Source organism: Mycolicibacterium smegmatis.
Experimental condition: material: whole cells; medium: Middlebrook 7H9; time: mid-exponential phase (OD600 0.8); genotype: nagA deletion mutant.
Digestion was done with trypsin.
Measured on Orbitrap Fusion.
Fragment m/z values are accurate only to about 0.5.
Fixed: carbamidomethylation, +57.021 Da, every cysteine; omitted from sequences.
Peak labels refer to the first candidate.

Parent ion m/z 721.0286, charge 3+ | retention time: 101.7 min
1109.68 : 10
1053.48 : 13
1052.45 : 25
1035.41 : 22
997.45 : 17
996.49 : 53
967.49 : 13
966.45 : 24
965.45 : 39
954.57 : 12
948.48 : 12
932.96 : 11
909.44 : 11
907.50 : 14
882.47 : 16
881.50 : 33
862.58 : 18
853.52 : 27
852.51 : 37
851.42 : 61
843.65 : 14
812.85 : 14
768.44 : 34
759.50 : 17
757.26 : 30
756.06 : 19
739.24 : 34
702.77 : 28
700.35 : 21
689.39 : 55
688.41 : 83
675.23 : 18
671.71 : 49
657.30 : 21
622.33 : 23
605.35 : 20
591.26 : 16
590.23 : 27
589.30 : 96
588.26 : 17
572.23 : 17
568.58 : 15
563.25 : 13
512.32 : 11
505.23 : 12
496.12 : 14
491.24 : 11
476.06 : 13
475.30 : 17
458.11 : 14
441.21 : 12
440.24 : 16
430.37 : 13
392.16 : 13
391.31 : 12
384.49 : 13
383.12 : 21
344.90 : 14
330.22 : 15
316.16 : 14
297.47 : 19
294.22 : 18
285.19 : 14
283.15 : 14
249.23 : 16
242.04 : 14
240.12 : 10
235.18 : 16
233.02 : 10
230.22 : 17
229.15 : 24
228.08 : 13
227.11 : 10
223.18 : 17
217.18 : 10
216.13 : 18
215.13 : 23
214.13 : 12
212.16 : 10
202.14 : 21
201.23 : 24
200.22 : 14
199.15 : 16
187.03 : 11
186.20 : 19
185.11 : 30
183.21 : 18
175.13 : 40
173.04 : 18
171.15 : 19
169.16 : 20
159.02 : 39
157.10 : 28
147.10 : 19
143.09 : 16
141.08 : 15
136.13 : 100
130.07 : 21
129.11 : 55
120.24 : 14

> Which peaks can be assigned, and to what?
m/z 136.13: Y immonium
m/z 589.30: y4
m/z 688.41: y5
m/z 851.42: y6
m/z 996.49: b8
m/z 175.13: y1
m/z 159.02: W immonium
m/z 965.45: y7
m/z 768.44: b6
m/z 881.50: b7
m/z 157.10: y1-H2O
m/z 590.23: y4 13C
m/z 1052.45: y8
m/z 605.35: b5
m/z 475.30: y3
m/z 572.23: y4-NH3
m/z 997.45: b8 13C
m/z 882.47: b7 13C
m/z 440.24: b4-H2O
m/z 120.24: F immonium
m/z 1053.48: y8 13C
m/z 948.48: y7-NH3
m/z 1109.68: b9
m/z 212.16: b2-H2O

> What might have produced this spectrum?
KTVEFYLDLSNYVNNWR
How sure: 0.99

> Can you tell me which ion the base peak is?
m/z 136.13, ion Y immonium, the immonium ion of tyrosine.

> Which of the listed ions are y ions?
y1, y3, y4, y5, y6, y7 and y8.

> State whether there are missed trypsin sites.
1 missed: after K1.

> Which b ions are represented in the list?
b5, b6, b7, b8 and b9.